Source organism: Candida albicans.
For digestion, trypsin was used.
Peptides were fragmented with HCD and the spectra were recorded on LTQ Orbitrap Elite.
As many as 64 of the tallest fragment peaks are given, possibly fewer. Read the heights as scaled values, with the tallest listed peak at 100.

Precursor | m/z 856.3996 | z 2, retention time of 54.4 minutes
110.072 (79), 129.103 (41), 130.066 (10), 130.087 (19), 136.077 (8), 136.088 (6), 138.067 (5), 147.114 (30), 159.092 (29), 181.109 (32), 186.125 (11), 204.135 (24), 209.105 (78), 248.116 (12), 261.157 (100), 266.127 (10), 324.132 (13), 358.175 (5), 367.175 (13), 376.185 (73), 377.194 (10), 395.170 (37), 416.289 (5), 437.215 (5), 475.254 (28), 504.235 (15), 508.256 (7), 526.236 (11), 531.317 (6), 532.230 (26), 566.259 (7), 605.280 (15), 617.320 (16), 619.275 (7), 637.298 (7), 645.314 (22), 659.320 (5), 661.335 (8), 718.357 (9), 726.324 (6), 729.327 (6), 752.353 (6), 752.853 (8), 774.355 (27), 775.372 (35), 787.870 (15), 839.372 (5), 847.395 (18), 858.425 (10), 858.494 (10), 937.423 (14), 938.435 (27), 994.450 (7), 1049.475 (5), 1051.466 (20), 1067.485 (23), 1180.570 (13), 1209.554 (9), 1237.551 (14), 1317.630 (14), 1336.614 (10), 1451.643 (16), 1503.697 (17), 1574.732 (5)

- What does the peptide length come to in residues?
  Peptide length = 16 residues.

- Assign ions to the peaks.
  * 147.114 = y1 +K
* 204.135 = y2 +G
* 261.157 = y3 +G
* 376.185 = y4 +D
* 475.254 = y5 +V
* 661.335 = y6 +W
* 718.357 = y7 +G
* 775.372 = y8 +G
* 938.435 = y9 +Y
* 1067.485 = y10 +E
* 1180.570 = y11 +L
* 1317.630 = y12 +H
* 659.320 = y12²⁺
* 1503.697 = y14 +GE
* 752.353 = y14²⁺
* 1574.732 = y15 +A
* 787.870 = y15²⁺
* 209.105 = b2 +HA
* 266.127 = b3 +G
* 395.170 = b4 +E
* 532.230 = b5 +H
* 645.314 = b6 +L
* 774.355 = b7 +E
* 937.423 = b8 +Y
* 994.450 = b9 +G
* 1051.466 = b10 +G
* 526.236 = b10²⁺
* 1237.551 = b11 +W
* 619.275 = b11²⁺
* 1336.614 = b12 +V
* 1451.643 = b13 +D
* 726.324 = b13²⁺
* 129.103 = y1-H2O
* 130.087 = y1-NH3
* 186.125 = y2-H2O
* 358.175 = y4-H2O
* 1049.475 = y10-H2O
* 248.116 = b3-H2O
* 181.109 = a2
* 367.175 = a4
* 504.235 = a5
* 617.320 = a6
* 1209.554 = a11
* 847.395 = parent-H2O²⁺
* 324.132 = GEH internal
* 437.215 = GEHL internal
* 110.072 = H immonium
* 136.077 = Y immonium
* 159.092 = W immonium
* 752.853 = y14²⁺ 13C

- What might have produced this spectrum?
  {"HAGEHLEYGGWVDGGK": 0.99}

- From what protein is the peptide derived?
  NADH dehydrogenase [ubiquinone] flavoprotein 1, mitochondrial (NDH51, Q59TD5), residues 459 to 474.

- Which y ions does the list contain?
  y1, y2, y3, y4, y5, y6, y7, y8, y9, y10, y11, y12, y14 and y15.